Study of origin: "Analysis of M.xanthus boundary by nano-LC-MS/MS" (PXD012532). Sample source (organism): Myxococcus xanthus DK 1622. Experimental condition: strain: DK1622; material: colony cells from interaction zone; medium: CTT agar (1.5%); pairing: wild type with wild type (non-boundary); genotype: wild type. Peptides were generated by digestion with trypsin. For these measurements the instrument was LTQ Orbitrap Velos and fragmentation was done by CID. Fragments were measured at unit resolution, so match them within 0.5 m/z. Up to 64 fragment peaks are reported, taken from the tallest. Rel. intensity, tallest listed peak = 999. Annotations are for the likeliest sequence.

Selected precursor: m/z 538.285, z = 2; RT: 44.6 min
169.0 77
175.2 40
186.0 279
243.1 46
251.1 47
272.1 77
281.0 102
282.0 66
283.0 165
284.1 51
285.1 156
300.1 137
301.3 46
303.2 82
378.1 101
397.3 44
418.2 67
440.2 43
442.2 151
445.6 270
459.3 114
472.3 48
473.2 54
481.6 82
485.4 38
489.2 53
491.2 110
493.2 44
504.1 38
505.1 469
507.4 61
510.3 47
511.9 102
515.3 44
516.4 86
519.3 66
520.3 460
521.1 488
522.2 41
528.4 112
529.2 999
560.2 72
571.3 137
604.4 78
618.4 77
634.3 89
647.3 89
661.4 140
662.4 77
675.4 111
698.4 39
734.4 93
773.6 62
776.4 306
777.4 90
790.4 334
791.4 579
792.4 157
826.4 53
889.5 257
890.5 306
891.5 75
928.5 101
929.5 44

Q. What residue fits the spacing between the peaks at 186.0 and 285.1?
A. Observed 99.1, residue mass 99.1, matched to valine (V).

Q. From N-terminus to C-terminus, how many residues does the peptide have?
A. Peptide length = 10 residues.

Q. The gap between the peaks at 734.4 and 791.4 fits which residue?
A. For a gap of 57.0, the match is glycine (G), with residue mass 57.0.

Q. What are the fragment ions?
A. {"y1 +R": 175.2, "y4 +PAV": 442.2, "y5 +E": 571.3, "y6 +Y": 734.4, "y7 +G": 791.4, "y8 +V": 890.5, "y8^2": 445.6, "b2 +GQ": 186.0, "b3 +V": 285.1, "b5 +GY": 505.1, "b6 +E": 634.3, "b2-NH3": 169.0, "p-H2O^2": 529.2, "y7 isotope": 792.4, "y8 isotope": 891.5}

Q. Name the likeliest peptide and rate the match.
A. GQVGYEPAVR
Probability correct: 90%
Could also be: GQVETYLHK at M+1 (confidence 5%)
The fragments do not clearly separate these candidates.

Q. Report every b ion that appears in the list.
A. b2, b3, b5 and b6.

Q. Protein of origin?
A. Alginate export domain-containing protein (MXAN_5375, Q1D1E8), residues 226 to 235.